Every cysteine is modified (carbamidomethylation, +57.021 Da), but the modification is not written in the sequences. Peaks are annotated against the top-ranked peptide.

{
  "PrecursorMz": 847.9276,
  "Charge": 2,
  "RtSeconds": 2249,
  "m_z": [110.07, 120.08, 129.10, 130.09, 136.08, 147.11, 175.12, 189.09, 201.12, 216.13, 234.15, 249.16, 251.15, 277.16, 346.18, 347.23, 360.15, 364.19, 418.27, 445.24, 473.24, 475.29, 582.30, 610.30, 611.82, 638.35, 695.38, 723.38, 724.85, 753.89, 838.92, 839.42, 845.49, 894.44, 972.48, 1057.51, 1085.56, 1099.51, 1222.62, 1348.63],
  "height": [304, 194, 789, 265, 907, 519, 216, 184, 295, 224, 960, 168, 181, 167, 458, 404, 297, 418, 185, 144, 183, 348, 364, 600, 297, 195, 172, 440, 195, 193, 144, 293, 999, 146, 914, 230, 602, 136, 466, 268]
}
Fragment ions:
110.07	imm H
129.10	y1-H2O
130.09	y1-NH3
136.08	imm Y
147.11	y1
189.09	b2
201.12	internal LS
216.13	y2-H2O
234.15	y2
251.15	internal LH
347.23	y3
360.15	b4
418.27	y4
445.24	a5
473.24	b5
475.29	y5
582.30	a6
610.30	b6
611.82	y11++
638.35	y6
695.38	a7
723.38	b7
753.89	y14++
838.92	p-H2O++
839.42	p-NH3++
894.44	b9
972.48	y9
1057.51	b10
1085.56	y10
1222.62	y11
1348.63	b13
Candidates, best first:
1. STGNLHLGNYYGALSK	0.99
Intensity explained: 80%

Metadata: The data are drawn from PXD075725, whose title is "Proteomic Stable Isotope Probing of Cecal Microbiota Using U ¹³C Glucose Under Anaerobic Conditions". The sample: organism: mouse cecal microbiota; treatment: 100% U-13C glucose labelling; medium: deoxygenated M9 medium with 0.3 g/L sodium thioglycolate; setting: anaerobic incubation. The protease used was trypsin. Instrument: Orbitrap Fusion Lumos, HCD.